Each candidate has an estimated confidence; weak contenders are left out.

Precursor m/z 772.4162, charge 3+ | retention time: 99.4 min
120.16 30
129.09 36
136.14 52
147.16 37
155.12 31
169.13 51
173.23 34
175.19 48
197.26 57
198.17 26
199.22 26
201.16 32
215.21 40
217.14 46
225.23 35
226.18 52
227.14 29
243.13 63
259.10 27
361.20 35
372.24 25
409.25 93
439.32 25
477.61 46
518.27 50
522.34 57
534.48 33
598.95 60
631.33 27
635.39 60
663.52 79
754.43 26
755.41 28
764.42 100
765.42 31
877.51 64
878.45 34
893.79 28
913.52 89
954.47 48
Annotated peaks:
175.19  y1
409.25  y3
522.34  y4
635.39  y5
764.42  y6
877.51  y7
439.32  y7²⁺
954.47  b8
534.48  b9²⁺
598.95  b10²⁺
663.52  b11²⁺
765.42  y6 iso1
878.45  y7 iso1
Likeliest peptide: TTNTH(cam)TLQIEEILELLPHR
Chance of being right: 60%
Runners-up: (cam)-TTNTHTLQIEEILELLPHR, 5%; another sequence or form, 35%
Observed mass: 2314.227 Da

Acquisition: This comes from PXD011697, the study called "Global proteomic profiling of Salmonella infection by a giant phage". Biological source: Salmonella phage SPN3US. Sample details: material: cells; medium: M9CA medium with glucose. Proteolysis: trypsin. The instrument used was Orbitrap Fusion Lumos. Low-resolution MS/MS; allow 0.5 m/z on fragment masses.